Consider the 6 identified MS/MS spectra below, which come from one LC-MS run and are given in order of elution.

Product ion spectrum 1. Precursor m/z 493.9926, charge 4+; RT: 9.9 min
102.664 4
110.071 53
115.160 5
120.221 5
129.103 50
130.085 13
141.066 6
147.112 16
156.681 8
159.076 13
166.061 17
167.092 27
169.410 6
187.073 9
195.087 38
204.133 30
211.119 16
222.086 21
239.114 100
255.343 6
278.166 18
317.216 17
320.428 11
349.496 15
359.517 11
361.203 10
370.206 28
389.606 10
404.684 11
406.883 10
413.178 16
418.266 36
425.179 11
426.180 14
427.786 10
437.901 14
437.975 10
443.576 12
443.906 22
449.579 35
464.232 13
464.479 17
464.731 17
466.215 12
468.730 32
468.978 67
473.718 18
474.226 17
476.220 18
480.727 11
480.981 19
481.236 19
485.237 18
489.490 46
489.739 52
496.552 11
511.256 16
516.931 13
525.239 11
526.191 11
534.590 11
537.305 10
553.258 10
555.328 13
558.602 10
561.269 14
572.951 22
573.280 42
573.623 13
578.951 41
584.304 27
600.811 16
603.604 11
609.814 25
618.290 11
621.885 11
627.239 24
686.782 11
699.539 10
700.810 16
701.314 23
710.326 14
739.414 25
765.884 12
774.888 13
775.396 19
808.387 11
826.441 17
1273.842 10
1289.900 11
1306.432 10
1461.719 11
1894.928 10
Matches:
1. THGESDKGPHTSPSHTLGK (99%)
Intensity explained: 59%
Neutral mass: 1971.941 Da
Explained peaks: y1 (147.112), y2 (204.133), y3 (317.216), y4 (418.266), y5 (555.328), y5++ (278.166), y7 (739.414), y7++ (370.206), y8 (826.441), y12++ (609.814), y12+++ (406.883), y13+++ (449.579), y14 (1461.719), y15++ (774.888), y15+++ (516.931), y17+++ (578.951), y18++++ (468.730), b2 (239.114), b4 (425.179), b6 (627.239), b10+++ (349.496), y1-H2O (129.103), y1-NH3 (130.085), y5-H2O (537.305), y7-H2O++ (361.203), y12-H2O++ (600.811), y15-H2O++ (765.884), b14-H2O++ (700.810), b14-NH3++ (701.314), a2 (211.119), prec-H2O++++ (489.490), prec-NH3++++ (489.739), GE-CO internal (159.076), HG-CO internal (167.092), GE internal (187.073), HG internal (195.087), H immonium (110.071), y18++++ 13C (468.978), y15++ 13C (775.396)

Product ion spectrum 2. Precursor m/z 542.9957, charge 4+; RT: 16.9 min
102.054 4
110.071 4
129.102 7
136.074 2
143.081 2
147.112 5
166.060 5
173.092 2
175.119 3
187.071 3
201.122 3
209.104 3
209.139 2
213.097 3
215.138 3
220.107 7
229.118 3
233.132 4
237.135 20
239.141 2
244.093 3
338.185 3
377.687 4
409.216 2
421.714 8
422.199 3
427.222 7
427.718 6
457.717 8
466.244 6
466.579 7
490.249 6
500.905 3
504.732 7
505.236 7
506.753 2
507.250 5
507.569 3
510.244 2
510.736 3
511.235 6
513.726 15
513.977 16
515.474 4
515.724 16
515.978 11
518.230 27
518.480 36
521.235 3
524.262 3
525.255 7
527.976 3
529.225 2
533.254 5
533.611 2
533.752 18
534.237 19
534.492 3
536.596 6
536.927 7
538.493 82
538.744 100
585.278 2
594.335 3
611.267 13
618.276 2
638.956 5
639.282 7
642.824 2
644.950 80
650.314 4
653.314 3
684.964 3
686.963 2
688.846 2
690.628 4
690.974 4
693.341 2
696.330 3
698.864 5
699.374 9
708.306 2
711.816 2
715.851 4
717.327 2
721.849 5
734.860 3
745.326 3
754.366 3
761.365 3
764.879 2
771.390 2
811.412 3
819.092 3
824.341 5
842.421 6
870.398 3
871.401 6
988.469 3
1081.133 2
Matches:
1. VHTGERPYEC[Carbamidomethyl]GEC[Carbamidomethyl]GKSFR (90%)
Intensity explained: 50%
Neutral mass: 2167.954 Da
Explained peaks: y1 (175.119), y3 (409.216), y5 (594.335), y6 (754.366), y6++ (377.687), y15+++ (611.267), y16+++ (644.950), y17++++ (518.230), b2 (237.135), b3 (338.185), b12++ (708.306), a2 (209.139), prec-H2O++++ (538.493), prec-NH3++++ (538.744), GE internal (187.071), E immonium (102.054), H immonium (110.071), Y immonium (136.074), y17++++ 13C (518.480)

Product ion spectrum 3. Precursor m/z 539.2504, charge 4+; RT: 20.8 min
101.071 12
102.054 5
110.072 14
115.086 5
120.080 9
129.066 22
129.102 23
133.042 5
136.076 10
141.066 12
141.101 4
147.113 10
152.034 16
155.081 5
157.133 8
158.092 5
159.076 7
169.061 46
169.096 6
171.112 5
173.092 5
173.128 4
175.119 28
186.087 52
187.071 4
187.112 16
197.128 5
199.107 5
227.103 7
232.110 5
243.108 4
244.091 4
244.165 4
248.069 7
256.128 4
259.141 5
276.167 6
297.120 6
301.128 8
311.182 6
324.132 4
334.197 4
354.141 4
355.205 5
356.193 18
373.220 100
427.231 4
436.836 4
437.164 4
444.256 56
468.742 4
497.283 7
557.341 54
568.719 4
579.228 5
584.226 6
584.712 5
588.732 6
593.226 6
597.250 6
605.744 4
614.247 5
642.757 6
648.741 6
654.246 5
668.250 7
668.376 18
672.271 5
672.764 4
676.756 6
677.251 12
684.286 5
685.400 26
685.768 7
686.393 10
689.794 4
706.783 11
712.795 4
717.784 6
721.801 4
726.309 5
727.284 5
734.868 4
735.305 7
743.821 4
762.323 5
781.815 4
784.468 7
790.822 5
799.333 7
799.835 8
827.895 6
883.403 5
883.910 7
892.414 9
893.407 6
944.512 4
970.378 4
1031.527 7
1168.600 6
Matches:
1. GQGQEGEHYHSC[Carbamidomethyl]VQLAPTR (99%)
Intensity explained: 66%
Neutral mass: 2152.972 Da
Explained peaks: y1 (175.119), y2 (276.167), y3 (373.220), y3++ (187.112), y4 (444.256), y5 (557.341), y6 (685.400), y7 (784.468), y8 (944.512), y9 (1031.527), y10 (1168.600), y12++ (734.868), y14++ (827.895), y15++ (892.414), b2 (186.087), b3 (243.108), b11++ (605.744), b12++ (685.768), b13++ (735.305), b14++ (799.333), y2-NH3 (259.141), y3-H2O (355.205), y3-NH3 (356.193), y4-NH3 (427.231), y6-NH3 (668.376), y6-H2O++ (334.197), y15-H2O++ (883.403), y15-NH3++ (883.910), b2-NH3 (169.061), b4-NH3 (354.141), b12-H2O++ (676.756), b12-NH3++ (677.251), b14-NH3++ (790.822), a2 (158.092), AP-CO internal (141.101), EG-CO internal (159.076), AP internal (169.096), PT-CO internal (171.112), EG internal (187.071), PT internal (199.107), SC[Carbamidomethyl] internal (248.069), HY internal (301.128), GEH internal (324.132), Q immonium (101.071), E immonium (102.054), H immonium (110.072), C(cam) immonium (133.042), Y immonium (136.076), b14++ 13C (799.835)

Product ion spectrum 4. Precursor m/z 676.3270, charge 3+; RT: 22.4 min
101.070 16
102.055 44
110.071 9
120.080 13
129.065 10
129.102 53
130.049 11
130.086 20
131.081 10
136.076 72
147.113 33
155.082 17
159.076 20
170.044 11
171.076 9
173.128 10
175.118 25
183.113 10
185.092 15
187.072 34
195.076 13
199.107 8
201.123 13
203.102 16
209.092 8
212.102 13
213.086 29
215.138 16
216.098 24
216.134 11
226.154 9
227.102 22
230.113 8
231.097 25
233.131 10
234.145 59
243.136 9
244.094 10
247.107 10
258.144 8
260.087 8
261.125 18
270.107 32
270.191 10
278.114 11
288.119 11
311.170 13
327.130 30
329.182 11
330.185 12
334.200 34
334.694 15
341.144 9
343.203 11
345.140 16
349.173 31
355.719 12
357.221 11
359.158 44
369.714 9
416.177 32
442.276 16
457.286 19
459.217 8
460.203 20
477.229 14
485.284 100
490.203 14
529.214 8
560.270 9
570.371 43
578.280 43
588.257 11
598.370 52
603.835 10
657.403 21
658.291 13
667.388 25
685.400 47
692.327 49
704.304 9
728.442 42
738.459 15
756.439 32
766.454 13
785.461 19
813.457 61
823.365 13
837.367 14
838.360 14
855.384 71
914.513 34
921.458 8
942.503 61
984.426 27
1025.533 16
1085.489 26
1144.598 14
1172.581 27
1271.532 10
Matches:
1. RLSQISAGETEYNTQDSK (99%)
Intensity explained: 78%
Neutral mass: 2025.959 Da
Explained peaks: y1 (147.113), y2 (234.145), y3 (349.173), y4 (477.229), y5 (578.280), y6 (692.327), y7 (855.384), y8 (984.426), y9 (1085.489), y11 (1271.532), b2 (270.191), b3 (357.221), b4 (485.284), b5 (598.370), b6 (685.400), b6++ (343.203), b7 (756.439), b8 (813.457), b9 (942.503), b11 (1172.581), y1-H2O (129.102), y1-NH3 (130.086), y2-H2O (216.134), y4-H2O (459.217), y4-NH3 (460.203), y4-H2O++ (230.113), y5-H2O (560.270), y7-H2O (837.367), y7-NH3 (838.360), b6-H2O (667.388), b6-H2O++ (334.200), b6-NH3++ (334.694), b7-H2O++ (369.714), b10-H2O (1025.533), a4 (457.286), a5 (570.371), a6 (657.403), a7 (728.442), a8 (785.461), a11 (1144.598), AG internal (129.065), SA-CO internal (131.081), SA internal (159.076), LS-CO internal (173.128), LS-H2O internal (183.113), GE internal (187.072), LS internal (201.123), ET-CO internal (203.102), ET-H2O internal (213.086), SQ internal (216.098), ET internal (231.097), QD internal (244.094), GET-H2O internal (270.107), YN internal (278.114), GET internal (288.119), LSQ-H2O internal (311.170), TQD-H2O internal (327.130), LSQ internal (329.182), TQD internal (345.140), AGET internal (359.158), Q immonium (101.070), E immonium (102.055), Y immonium (136.076)

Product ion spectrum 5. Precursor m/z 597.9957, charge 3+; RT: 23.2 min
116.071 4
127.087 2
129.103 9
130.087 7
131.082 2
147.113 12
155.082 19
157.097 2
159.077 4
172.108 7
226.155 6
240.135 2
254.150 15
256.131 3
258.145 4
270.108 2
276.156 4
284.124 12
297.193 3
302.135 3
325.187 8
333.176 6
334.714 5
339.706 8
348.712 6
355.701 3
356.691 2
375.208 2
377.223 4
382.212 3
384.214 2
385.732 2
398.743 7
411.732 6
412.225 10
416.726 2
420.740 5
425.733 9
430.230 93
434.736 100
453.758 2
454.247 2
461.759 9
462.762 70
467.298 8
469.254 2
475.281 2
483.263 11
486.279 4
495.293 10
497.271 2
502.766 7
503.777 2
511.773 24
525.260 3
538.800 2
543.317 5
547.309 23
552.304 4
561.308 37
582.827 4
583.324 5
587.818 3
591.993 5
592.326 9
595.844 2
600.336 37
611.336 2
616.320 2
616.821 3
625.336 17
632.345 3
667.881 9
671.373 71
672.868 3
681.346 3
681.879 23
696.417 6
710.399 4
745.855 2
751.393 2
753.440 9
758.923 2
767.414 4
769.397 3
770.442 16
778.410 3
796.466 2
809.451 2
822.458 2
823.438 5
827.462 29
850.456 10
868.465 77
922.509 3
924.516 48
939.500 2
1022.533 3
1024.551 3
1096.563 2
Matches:
1. TGPRGKVGDPGVAGLPGEK (99%)
Intensity explained: 83%
Neutral mass: 1790.965 Da
Explained peaks: y1 (147.113), y2 (276.156), y3 (333.176), y4 (430.230), y5 (543.317), y6 (600.336), y7 (671.373), y8 (770.442), y9 (827.462), y10 (924.516), y10++ (462.762), y12 (1096.563), b2 (159.077), b3 (256.131), b5 (469.254), b7 (696.417), b7++ (348.712), b8 (753.440), b8++ (377.223), b9 (868.465), b9++ (434.736), b10++ (483.263), b11 (1022.533), b11++ (511.773), b12++ (561.308), b14++ (625.336), b15++ (681.879), b17++ (758.923), b18++ (823.438), y1-H2O (129.103), y1-NH3 (130.087), y2-H2O (258.145), y9-H2O (809.451), y10-H2O++ (453.758), y10-NH3++ (454.247), b7-H2O++ (339.706), b9-H2O (850.456), b9-H2O++ (425.733), b11-H2O++ (502.766), b12-H2O++ (552.304), b13-H2O++ (587.818), b14-NH3++ (616.821), b15-H2O++ (672.868), a2 (131.082), prec-H2O+++ (591.993), prec-NH3+++ (592.326), GP-CO internal (127.087), GP internal (155.082), VG internal (157.097), PGV internal (254.150), GDP internal (270.108), PGE internal (284.124), PGVA internal (325.187), PGVAG internal (382.212), PGVAGL internal (495.293)

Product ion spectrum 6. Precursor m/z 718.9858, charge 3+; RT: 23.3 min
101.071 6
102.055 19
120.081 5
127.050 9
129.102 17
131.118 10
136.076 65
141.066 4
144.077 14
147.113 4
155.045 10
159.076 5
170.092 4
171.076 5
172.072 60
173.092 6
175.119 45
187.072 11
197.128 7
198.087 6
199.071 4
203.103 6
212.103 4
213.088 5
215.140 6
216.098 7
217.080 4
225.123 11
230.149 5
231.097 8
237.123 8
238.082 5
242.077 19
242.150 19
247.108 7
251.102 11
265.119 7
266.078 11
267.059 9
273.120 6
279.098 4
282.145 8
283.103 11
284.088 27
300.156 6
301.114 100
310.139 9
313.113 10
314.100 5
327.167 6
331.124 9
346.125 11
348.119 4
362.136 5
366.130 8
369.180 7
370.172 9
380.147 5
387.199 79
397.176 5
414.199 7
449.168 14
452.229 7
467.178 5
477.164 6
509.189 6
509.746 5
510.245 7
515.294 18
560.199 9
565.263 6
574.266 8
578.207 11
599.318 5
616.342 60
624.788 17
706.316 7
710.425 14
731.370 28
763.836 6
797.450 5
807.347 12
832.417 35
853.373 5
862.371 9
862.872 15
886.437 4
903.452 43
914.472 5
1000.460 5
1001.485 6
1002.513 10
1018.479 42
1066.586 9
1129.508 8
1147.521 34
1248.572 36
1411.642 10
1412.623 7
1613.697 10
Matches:
1. NGELQSDYTEDATDTKPDR (99%)
Intensity explained: 80%
Neutral mass: 2153.936 Da
Explained peaks: y1 (175.119), y3 (387.199), y4 (515.294), y5 (616.342), y6 (731.370), y7 (832.417), y8 (903.452), y8++ (452.229), y9 (1018.479), y9++ (509.746), y10 (1147.521), y10++ (574.266), y11 (1248.572), y11++ (624.788), y12 (1411.642), y12++ (706.316), y13++ (763.836), y14 (1613.697), y14++ (807.347), b2 (172.072), b3 (301.114), b4 (414.199), y3-NH3 (370.172), y5-NH3 (599.318), y10-H2O (1129.508), y10-H2O++ (565.263), y15-H2O++ (862.371), y15-NH3++ (862.872), b2-NH3 (155.045), b3-H2O (283.103), b3-NH3 (284.088), b4-NH3 (397.176), a2 (144.077), a3 (273.120), GE-CO internal (159.076), AT internal (173.092), GE internal (187.072), QS-H2O internal (198.087), TD-H2O internal (199.071), TE-CO internal (203.103), PD internal (213.088), QS internal (216.098), TD internal (217.080), TK internal (230.149), TE internal (231.097), YT-CO internal (237.123), LQ internal (242.150), YT-H2O internal (247.108), DY-CO internal (251.102), YT internal (265.119), DY internal (279.098), GEL-H2O internal (282.145), GEL internal (300.156), QSD-H2O internal (313.113), QSD internal (331.124), TED internal (346.125), SDY-H2O internal (348.119), DYT-H2O internal (362.136), SDY internal (366.130), DYT internal (380.147), SDYT internal (467.178), DYTE internal (509.189), Q immonium (101.071), E immonium (102.055), Y immonium (136.076)

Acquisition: The sample: run type: standard. Fragmentation method: HCD. No biological sample was used; the peptides were synthesised.